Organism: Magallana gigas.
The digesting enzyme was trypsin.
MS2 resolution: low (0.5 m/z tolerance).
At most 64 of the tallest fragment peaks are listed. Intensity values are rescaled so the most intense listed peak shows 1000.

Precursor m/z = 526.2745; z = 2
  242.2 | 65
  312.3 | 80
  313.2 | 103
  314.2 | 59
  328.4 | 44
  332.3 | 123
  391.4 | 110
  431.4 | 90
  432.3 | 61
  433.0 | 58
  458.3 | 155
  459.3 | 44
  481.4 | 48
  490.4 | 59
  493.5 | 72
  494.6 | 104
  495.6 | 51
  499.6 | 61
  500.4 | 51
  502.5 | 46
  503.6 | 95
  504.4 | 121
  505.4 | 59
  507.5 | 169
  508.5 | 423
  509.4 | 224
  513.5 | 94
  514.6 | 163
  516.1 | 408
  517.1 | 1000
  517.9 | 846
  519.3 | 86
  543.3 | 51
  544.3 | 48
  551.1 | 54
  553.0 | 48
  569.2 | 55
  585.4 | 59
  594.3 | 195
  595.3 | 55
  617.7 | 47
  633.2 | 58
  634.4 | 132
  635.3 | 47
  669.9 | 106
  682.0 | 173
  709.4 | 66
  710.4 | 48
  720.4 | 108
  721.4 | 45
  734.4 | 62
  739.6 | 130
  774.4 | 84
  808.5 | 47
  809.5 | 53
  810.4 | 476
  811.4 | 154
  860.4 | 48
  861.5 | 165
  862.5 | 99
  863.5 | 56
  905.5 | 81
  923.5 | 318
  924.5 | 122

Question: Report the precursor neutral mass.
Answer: Taking the proton mass 1.00728 off the m/z and then multiplying by 2 gives 1050.534 Da.

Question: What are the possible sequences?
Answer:
1. KLTDFDNAK [99%]

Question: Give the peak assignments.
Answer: y3 (332.3) | y5 (594.3) | y6 (709.4) | y7 (810.4) | y8 (923.5) | b2 (242.2) | b4 (458.3) | b6 (720.4) | b8 (905.5) | precursor-18^2 (517.1) | b4 iso1 (459.3) | y5 iso1 (595.3) | b6 iso1 (721.4) | y7 iso1 (811.4) | y8 iso1 (924.5)